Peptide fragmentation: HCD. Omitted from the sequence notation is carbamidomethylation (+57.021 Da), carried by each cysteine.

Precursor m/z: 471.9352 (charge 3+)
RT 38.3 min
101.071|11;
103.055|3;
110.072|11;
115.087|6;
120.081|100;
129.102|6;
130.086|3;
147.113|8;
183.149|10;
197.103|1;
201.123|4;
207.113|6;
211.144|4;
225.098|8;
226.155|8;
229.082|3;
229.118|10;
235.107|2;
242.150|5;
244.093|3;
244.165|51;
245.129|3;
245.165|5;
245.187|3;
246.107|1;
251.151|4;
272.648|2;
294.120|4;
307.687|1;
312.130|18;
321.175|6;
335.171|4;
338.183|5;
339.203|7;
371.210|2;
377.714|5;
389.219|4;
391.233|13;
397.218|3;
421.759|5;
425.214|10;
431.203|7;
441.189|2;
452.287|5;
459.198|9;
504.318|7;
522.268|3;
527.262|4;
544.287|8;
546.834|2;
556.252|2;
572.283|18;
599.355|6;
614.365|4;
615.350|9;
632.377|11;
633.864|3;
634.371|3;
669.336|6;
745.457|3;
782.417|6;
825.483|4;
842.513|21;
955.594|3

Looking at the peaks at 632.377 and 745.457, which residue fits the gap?
Gap: 113.080 | Match: leucine or isoleucine (L/I) | Residue mass: 113.084

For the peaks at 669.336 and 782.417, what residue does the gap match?
That is a gap of 113.081, so it matches leucine or isoleucine (L/I) (residue mass 113.084).

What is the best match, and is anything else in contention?
FSSHLPIQLFPK (0.99)

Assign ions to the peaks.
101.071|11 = imm(Q);
103.055|3 = unknown;
110.072|11 = imm(H);
115.087|6 = unknown;
120.081|100 = imm(F);
129.102|6 = y1-H2O;
130.086|3 = y1-NH3;
147.113|8 = y1;
183.149|10 = int. LP-CO;
197.103|1 = int. SH-CO;
201.123|4 = unknown;
207.113|6 = a2;
211.144|4 = int. LP;
225.098|8 = int. SH;
226.155|8 = y2-H2O;
229.082|3 = unknown;
229.118|10 = unknown;
235.107|2 = b2;
242.150|5 = int. IQ;
244.093|3 = unknown;
244.165|51 = y2;
245.129|3 = int. FP;
245.165|5 = unknown;
245.187|3 = unknown;
246.107|1 = unknown;
251.151|4 = int. HL;
272.648|2 = unknown;
294.120|4 = int. SSH-H2O;
307.687|1 = unknown;
312.130|18 = int. SSH;
321.175|6 = unknown;
335.171|4 = b6++;
338.183|5 = int. SHL;
339.203|7 = int. PIQ;
371.210|2 = unknown;
377.714|5 = unknown;
389.219|4 = int. QLF;
391.233|13 = y3;
397.218|3 = unknown;
421.759|5 = y7++;
425.214|10 = int. SSHL;
431.203|7 = a4;
441.189|2 = b4-H2O;
452.287|5 = int. LPIQ;
459.198|9 = b4;
504.318|7 = y4;
522.268|3 = unknown;
527.262|4 = unknown;
544.287|8 = a5;
546.834|2 = y9++;
556.252|2 = unknown;
572.283|18 = b5;
599.355|6 = int. PIQLF;
614.365|4 = unknown;
615.350|9 = y5-NH3;
632.377|11 = y5;
633.864|3 = y11++;
634.371|3 = y11++ isotope;
669.336|6 = b6;
745.457|3 = y6;
782.417|6 = b7;
825.483|4 = y7-NH3;
842.513|21 = y7;
955.594|3 = y8

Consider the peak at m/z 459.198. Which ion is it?
The m/z 459.198 peak is b4, meaning the first 4 residues (FSSH), charge 1+.

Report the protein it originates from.
Sulfotransferase 2A1 (SULT2A1, Q06520), residues 96 to 107.

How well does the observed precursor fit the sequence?
Taking 471.9345 as the calculated m/z, the error equals +1.5 ppm.